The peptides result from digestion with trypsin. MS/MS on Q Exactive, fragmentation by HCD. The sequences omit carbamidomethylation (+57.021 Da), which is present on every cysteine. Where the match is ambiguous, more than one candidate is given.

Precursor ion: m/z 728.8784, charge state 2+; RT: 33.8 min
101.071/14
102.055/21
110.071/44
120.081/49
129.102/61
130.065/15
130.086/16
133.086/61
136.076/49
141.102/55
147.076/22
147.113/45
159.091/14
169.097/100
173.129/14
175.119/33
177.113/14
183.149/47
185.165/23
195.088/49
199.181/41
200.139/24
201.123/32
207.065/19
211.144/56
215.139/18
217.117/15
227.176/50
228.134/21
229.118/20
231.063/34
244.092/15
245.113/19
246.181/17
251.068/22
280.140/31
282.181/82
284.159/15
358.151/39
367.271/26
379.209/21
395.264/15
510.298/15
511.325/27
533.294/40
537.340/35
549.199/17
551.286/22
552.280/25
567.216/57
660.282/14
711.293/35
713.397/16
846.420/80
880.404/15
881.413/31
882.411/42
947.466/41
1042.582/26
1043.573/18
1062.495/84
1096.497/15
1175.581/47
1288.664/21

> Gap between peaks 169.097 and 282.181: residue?
The interval measures 113.084 and matches leucine or isoleucine (L/I), residue mass 113.084.

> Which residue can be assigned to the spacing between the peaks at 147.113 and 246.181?
The interval measures 99.068 and matches valine (V), residue mass 99.068.

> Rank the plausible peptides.
  APLIDTPTDTGEVK (99%)

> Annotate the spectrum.
169.097,b2
1062.495,y10
282.181,b3
846.420,y8
129.102,y1-H2O
141.102,a2
1175.581,y11
147.113,y1
947.466,y9
533.294,y5
367.271,a4
1288.664,y12
102.055,imm. E
246.181,y2
130.086,y1-NH3
395.264,b4

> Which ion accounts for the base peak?
The ion b2 gives the peak at m/z 169.097; it corresponds to the first 2 residues (AP), charge 1+.